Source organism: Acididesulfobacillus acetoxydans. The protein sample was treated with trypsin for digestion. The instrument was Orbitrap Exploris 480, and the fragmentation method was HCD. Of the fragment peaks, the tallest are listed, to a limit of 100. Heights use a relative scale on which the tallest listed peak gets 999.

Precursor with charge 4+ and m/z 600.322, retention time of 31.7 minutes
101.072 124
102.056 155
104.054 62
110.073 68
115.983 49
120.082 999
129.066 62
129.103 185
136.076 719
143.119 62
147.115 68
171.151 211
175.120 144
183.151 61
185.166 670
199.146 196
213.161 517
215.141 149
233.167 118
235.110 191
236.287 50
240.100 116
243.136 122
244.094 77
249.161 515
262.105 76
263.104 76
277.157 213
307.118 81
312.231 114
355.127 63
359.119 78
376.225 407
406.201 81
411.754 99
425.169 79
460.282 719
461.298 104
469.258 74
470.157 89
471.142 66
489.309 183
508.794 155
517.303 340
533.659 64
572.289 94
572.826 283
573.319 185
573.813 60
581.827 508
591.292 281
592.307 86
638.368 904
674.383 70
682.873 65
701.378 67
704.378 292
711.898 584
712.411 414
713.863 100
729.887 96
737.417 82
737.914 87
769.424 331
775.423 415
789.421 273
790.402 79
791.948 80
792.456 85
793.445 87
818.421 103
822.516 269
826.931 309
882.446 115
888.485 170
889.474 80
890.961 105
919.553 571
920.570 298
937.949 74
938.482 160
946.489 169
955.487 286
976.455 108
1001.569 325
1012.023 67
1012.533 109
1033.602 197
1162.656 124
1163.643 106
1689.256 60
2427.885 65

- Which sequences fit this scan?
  {"VLYIEQDDFLENPPKKFFR": "99%"}

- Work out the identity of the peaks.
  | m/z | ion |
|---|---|
| 175.120 | y1 |
| 469.258 | y3 |
| 411.754 | y6²⁺ |
| 919.553 | y7 |
| 460.282 | y7²⁺ |
| 1033.602 | y8 |
| 517.303 | y8²⁺ |
| 1162.656 | y9 |
| 581.827 | y9²⁺ |
| 638.368 | y10²⁺ |
| 711.898 | y11²⁺ |
| 769.424 | y12²⁺ |
| 826.931 | y13²⁺ |
| 890.961 | y14²⁺ |
| 955.487 | y15²⁺ |
| 1012.023 | y16²⁺ |
| 213.161 | b2 |
| 376.225 | b3 |
| 489.309 | b4 |
| 976.455 | b8 |
| 508.794 | y8-NH3²⁺ |
| 572.826 | y9-H2O²⁺ |
| 573.319 | y9-NH3²⁺ |
| 818.421 | y13-NH3²⁺ |
| 882.446 | y14-NH3²⁺ |
| 185.166 | a2 |
| 215.141 | int. IE-CO |
| 235.110 | int. DF-CO |
| 243.136 | int. IE |
| 244.094 | int. QD |
| 249.161 | int. LY-CO |
| 263.104 | int. DF |
| 277.157 | int. LY |
| 359.119 | int. QDD |
| 406.201 | int. YIE |
| 101.072 | Q immonium |
| 102.056 | E immonium |
| 120.082 | F immonium |
| 136.076 | Y immonium |
| 1012.533 | y16²⁺ iso1 |